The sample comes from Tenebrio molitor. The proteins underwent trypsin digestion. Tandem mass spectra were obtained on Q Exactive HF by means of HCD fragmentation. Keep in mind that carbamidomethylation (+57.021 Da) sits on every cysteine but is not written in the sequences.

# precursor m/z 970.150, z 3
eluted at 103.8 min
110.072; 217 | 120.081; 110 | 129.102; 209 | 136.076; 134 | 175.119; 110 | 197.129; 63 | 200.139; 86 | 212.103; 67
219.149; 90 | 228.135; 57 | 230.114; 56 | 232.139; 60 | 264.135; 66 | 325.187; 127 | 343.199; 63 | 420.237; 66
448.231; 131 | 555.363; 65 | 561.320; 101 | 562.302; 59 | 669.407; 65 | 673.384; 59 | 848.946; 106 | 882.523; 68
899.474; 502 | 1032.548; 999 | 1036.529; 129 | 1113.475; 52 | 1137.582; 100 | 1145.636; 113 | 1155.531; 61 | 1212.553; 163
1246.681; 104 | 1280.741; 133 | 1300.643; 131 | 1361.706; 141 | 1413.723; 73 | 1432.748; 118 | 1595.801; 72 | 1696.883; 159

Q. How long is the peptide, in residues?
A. Residues: 26.

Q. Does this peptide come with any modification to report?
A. Modifications to report: none.

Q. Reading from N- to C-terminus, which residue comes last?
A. That is arginine (R).

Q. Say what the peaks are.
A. 110.072 [imm(H)], 136.076 [imm(Y)], 175.119 [y1], 197.129 [int. PV], 212.103 [b3], 232.139 [y2], 420.237 [a5], 448.231 [b5], 561.320 [b6], 562.302 [int. PVHID], 673.384 [y6], 848.946 [y15++], 899.474 [y8], 1036.529 [y9], 1113.475 [b10], 1137.582 [y10], 1212.553 [b11], 1300.643 [y11], 1413.723 [y12], 1696.883 [y15]

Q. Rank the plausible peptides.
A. GGPVHIDYNCVPSVIYTHPEVGWVGR (0.99)

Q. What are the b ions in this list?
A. b3, b5, b6, b10 and b11.

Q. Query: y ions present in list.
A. y1, y2, y6, y8, y9, y10, y11, y12 and y15.

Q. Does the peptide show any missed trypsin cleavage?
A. No.